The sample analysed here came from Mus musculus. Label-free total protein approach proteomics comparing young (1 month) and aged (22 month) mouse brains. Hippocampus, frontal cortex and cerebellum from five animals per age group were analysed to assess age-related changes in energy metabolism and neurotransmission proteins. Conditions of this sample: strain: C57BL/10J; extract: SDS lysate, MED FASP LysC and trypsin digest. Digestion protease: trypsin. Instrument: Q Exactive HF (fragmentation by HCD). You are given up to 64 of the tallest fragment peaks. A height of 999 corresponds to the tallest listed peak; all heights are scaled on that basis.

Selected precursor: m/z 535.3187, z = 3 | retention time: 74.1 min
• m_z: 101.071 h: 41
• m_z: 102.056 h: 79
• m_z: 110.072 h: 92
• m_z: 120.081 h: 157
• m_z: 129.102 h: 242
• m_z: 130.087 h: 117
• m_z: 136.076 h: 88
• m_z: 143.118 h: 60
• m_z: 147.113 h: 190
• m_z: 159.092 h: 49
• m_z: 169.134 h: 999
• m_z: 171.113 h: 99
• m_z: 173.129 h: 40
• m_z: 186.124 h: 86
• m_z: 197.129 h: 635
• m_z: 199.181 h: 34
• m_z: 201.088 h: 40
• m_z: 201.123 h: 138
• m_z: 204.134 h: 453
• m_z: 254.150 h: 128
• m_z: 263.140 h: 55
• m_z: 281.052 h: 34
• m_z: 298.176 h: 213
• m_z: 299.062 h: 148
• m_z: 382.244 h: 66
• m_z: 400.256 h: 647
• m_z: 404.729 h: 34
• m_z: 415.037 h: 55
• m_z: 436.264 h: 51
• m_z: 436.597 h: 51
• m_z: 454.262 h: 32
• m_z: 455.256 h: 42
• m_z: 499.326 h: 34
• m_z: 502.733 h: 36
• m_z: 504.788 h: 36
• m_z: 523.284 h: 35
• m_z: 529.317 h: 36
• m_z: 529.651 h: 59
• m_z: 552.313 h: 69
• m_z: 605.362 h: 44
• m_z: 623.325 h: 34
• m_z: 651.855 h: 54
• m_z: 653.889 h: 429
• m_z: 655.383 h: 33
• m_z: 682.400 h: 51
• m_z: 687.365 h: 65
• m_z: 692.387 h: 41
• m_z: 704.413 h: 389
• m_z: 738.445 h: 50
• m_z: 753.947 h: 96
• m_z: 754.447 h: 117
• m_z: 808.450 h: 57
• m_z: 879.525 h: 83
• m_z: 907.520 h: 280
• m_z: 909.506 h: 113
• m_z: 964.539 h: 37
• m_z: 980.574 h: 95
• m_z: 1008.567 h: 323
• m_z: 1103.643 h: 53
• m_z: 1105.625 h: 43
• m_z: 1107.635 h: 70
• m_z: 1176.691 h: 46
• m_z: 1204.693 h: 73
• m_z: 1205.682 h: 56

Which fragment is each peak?
y1 +K	147.11
y2 +G	204.13
y4 +PV	400.26
y5 +V	499.33
y8 +PAA	738.45
y12²⁺	605.36
y13²⁺ +P	653.89
y13³⁺	436.26
y14²⁺ +T	704.41
y15²⁺ +V	753.95
b2 +PV	197.13
b3 +T	298.18
b11	1105.63
b12 +V	1204.69
y1-H2O	129.10
y1-NH3	130.09
y2-H2O	186.12
y4-H2O	382.24
b14-NH3²⁺	692.39
a2	169.13
a12	1176.69
precursor-H2O³⁺	529.32
int(AV-CO)	143.12
int(AV)	171.11
int(VT-CO)	173.13
int(VT)	201.12
int(PVG)	254.15
y13³⁺ iso1	436.60
precursor-H2O³⁺ iso1	529.65
y15²⁺ iso1	754.45

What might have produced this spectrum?
#1 PVTPVCRIPAAVPVGK, very high